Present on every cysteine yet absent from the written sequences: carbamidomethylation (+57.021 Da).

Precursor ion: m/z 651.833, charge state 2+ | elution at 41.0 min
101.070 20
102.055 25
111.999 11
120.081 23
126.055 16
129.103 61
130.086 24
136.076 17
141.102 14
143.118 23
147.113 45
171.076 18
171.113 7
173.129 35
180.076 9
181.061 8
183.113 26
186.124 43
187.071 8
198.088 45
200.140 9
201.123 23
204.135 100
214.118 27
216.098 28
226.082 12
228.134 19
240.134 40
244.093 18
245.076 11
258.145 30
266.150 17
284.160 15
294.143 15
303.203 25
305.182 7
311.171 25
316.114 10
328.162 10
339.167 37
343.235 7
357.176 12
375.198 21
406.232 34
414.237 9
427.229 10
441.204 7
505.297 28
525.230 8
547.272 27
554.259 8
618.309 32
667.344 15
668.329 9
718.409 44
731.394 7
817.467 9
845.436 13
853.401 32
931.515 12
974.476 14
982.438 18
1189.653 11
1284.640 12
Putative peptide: QSIENLADEVGK (0.99)
PTMs: none
Calculated monoisotopic mass: 1301.6463 Da
Explained intensity: 49%
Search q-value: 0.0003
From protein: Methyl-accepting chemotaxis protein (TPE_1979, S6A117)
Precursor neutral mass: 1301.651 Da
Ions assigned:
ion	m/z
a1	101.07
imm(E)	102.06
y1-H2O	129.10
y1-NH3	130.09
y1	147.11
y2-H2O	186.12
b2-H2O	198.09
y2	204.14
b2	216.10
y3	303.20
b3-H2O	311.17
ADE internal	316.11
IEN-H2O internal	339.17
IEN internal	357.18
y4-H2O	414.24
y5	547.27
b5-H2O	554.26
y6	618.31
b6-H2O	667.34
b6-NH3	668.33
y7	731.39
y8	845.44
b8-H2O	853.40
y9	974.48
Looks chimeric with: ISGLNVNVVTSAK, charge 2, m/z 651.38; its peaks: b2 201.12, b3 258.15, y3 305.18, y4 406.23, y5 505.30, y7 718.41, y9 931.52

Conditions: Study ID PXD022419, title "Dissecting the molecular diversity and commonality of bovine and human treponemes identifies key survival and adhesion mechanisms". Cell pellets lysed in SDS/DTT with heating and sonication, FASP digestion with trypsin, desalted; nanoLC on a 50 cm C18 column with a 90 min gradient; Q Exactive data-dependent top-10 HCD. Peptides were generated by digestion with trypsin. Instrument | Q Exactive.